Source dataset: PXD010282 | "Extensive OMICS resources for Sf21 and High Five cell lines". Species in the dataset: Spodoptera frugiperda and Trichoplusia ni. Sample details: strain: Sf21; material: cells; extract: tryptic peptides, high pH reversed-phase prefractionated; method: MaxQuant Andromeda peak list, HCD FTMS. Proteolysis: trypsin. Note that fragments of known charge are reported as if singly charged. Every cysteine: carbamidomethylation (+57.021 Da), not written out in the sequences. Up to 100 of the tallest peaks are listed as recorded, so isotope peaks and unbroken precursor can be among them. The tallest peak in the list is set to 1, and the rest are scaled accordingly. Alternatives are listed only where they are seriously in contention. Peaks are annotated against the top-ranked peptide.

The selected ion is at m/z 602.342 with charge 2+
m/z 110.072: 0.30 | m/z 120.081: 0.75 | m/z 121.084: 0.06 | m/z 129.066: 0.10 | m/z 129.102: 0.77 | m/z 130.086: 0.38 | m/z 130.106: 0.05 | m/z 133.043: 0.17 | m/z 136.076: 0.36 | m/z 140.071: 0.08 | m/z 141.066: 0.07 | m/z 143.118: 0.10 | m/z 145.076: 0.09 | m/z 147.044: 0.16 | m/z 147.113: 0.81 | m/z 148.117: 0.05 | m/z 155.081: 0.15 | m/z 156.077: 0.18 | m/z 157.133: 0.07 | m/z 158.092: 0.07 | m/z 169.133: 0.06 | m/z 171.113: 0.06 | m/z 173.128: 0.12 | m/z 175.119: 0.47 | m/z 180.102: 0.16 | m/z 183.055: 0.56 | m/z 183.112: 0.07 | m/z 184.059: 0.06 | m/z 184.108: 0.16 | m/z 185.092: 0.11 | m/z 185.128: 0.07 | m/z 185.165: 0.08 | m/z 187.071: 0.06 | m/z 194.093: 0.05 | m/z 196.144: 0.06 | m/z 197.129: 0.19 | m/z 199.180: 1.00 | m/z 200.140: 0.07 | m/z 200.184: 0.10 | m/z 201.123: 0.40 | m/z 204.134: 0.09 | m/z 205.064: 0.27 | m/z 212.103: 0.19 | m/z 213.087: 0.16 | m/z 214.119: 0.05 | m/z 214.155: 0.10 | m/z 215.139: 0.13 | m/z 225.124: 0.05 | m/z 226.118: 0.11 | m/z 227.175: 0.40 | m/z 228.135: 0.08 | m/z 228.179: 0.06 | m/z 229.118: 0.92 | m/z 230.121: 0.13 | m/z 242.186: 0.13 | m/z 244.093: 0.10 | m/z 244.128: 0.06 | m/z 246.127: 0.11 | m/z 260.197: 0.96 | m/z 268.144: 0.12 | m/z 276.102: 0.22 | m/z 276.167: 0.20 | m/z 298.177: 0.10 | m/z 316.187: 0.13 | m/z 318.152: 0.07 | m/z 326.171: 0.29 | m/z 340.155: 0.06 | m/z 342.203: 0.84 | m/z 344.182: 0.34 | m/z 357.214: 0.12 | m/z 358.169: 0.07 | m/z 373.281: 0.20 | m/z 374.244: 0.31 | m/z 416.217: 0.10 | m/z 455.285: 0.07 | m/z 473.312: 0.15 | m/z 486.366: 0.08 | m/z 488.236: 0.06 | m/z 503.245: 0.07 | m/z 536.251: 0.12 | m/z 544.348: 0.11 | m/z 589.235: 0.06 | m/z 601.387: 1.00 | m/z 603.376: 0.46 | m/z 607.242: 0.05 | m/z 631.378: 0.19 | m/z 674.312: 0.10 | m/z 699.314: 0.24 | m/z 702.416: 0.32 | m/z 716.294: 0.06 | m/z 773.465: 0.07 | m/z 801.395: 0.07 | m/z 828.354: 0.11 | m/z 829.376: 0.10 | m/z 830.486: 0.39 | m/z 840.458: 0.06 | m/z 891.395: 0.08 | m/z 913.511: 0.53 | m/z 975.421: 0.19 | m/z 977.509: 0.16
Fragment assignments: 199.180 = a2+; 260.197 = y2+; 147.113 = y1+; 129.102 = y1-H2O+; 913.511 = y10-CH4SO+; 227.175 = b2+; 830.486 = y9+; 130.086 = y1-NH3+; 702.416 = y7+; 374.244 = y3+; 276.102 = int. M[Oxidation]GA; 631.378 = y6+; 977.509 = y10+; 473.312 = y4+; 316.187 = y6++; 242.186 = y2-H2O+; 357.214 = y3-NH3+; 544.348 = y5+; 200.184 = a2+ iso1; 773.465 = y8+; 228.179 = b2+ iso1; 130.106 = y1-H2O+ iso1; 148.117 = y1+ iso1
Plausible peptides:
* LIM[Oxidation]GAASAVNLK, 99%
Modified residues: oxidation on M3; Molecular formula: C52H94N14O16S; Calculated mass: 1202.6693 Da; Bonds covered: 10 of 11; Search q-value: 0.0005; Observed mass: 1202.669 Da; Order taken from the database: none